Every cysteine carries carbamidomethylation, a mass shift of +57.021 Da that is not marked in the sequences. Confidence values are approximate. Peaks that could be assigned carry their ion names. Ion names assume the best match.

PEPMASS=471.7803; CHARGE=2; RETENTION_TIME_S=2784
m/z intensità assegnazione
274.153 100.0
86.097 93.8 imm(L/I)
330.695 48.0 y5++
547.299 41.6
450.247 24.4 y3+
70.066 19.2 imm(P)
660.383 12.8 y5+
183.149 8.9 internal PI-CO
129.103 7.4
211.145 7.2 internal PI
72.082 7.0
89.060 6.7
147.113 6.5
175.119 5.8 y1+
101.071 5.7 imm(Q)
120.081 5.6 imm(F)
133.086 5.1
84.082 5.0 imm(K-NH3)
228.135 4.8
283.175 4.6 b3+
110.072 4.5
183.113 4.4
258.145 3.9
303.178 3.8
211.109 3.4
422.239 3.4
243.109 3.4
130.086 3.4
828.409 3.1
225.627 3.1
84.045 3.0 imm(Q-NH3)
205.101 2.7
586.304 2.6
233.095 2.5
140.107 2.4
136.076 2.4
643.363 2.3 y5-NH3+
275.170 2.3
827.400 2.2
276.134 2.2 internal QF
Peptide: KGPPIQFR
Probability correct: 0.70
Precursor neutral mass: 941.546 Da

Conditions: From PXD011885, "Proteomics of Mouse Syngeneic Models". Sample species: Mus musculus. Sample details: strain: MC38; tumor type: colorectal cancer; extract: membrane-enriched fraction. Enzymatic digestion was performed using trypsin. Data were collected with HCD fragmentation on Q Exactive.